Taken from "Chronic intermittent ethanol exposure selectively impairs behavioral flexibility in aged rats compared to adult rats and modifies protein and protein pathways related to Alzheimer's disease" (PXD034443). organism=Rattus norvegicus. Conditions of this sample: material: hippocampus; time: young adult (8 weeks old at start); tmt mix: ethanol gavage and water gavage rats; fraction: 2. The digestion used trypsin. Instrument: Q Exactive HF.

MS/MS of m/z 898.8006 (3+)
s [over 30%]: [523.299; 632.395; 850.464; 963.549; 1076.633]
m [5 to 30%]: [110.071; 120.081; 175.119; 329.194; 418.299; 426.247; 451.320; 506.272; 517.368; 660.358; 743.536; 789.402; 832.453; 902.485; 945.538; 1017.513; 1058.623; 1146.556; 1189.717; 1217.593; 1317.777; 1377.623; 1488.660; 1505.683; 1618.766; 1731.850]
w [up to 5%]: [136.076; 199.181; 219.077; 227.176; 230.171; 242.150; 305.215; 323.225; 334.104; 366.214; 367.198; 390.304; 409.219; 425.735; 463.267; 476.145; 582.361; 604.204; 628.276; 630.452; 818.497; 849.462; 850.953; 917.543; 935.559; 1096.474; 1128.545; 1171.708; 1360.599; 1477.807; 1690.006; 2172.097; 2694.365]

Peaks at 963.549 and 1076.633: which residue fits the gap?
Spacing 113.084 -> leucine or isoleucine (L/I), residue mass 113.084.

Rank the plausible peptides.
[+304.2071]-LVDW[+31.9898]IILQC[+57.0215]AEDIEHPPPGR 90%

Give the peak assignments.
110.071 → immonium H
175.119 → y(1)+
199.181 → int(II-CO)
227.176 → int(II)
242.150 → int(LQ)
305.215 → whole tag
329.194 → y(3)+
334.104 → int(DW[+31.9898])
390.304 → a(1)+
409.219 → y(4)-NH3+
418.299 → b(1)+
426.247 → y(4)+
476.145 → int(C[+57.0215]AED)
506.272 → y(5)-NH3+
517.368 → b(2)+
523.299 → y(5)+
632.395 → b(3)+
660.358 → y(6)+
789.402 → y(7)+
832.453 → b(4)-H2O+
850.464 → b(4)+
902.485 → y(8)+
935.559 → a(5)+
945.538 → b(5)-H2O+
963.549 → b(5)+
1017.513 → y(9)+
1058.623 → b(6)-H2O+
1076.633 → b(6)+
1128.545 → y(10)-H2O+
1146.556 → y(10)+
1171.708 → b(7)-H2O+
1189.717 → b(7)+
1217.593 → y(11)+
1317.777 → b(8)+
1360.599 → y(12)-NH3+
1377.623 → y(12)+
1477.807 → b(9)+
1488.660 → y(13)-NH3+
1505.683 → y(13)+
1618.766 → y(14)+
1731.850 → y(15)+
2172.097 → b(15)+